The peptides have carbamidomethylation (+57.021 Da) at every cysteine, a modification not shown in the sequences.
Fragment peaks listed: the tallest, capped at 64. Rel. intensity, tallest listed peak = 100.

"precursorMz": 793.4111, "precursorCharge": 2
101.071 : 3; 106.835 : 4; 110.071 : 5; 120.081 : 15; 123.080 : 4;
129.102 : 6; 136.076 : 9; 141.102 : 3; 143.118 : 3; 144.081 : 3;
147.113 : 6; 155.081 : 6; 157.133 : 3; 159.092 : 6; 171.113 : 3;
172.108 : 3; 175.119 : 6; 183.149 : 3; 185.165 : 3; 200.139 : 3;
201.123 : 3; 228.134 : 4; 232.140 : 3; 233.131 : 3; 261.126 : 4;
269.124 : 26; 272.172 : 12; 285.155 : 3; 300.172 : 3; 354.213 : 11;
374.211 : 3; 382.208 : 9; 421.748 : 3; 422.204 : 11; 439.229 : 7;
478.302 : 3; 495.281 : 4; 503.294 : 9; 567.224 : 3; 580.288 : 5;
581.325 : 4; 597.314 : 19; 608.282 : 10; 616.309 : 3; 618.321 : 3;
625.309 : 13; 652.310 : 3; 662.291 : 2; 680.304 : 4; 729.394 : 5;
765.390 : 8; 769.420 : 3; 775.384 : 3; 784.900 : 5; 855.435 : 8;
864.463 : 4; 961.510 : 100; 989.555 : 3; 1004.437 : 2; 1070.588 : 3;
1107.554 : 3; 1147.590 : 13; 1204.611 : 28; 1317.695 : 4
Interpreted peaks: 175.119 = y1, 232.140 = y2, 503.294 = y5, 618.321 = y6, 765.390 = y7, 864.463 = y8, 961.510 = y9, 1147.590 = y10, 1204.611 = y11, 1317.695 = y12, 155.081 = b2, 269.124 = b3, 382.208 = b4, 439.229 = b5, 625.309 = b6, 422.204 = b5-NH3, 608.282 = b6-NH3, 354.213 = a4, 597.314 = a6, 784.900 = precursor-NH3++, 143.118 = int. LG-CO, 171.113 = int. LG, 200.139 = int. NL-CO, 228.134 = int. NL, 285.155 = int. GNL, 120.081 = immonium F, 159.092 = immonium W
Best match: PGNLGWPVFDTAVGR (firm)
Modifications: none; Formula: C73H108N20O20; Monoisotopic mass: 1584.8049 Da; Error: +1.7 ppm; Share of listed intensity explained: 69%; From protein: Acyltransferase (C0Q91_03600, D6AYQ4); Precursor neutral mass: 1584.808 Da; Residues the ladder does not order: P1-G2, T11-V13

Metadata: The enzyme used for digestion was trypsin. The peptide ions were fragmented by HCD; the mass spectrometer was Orbitrap Exploris 480.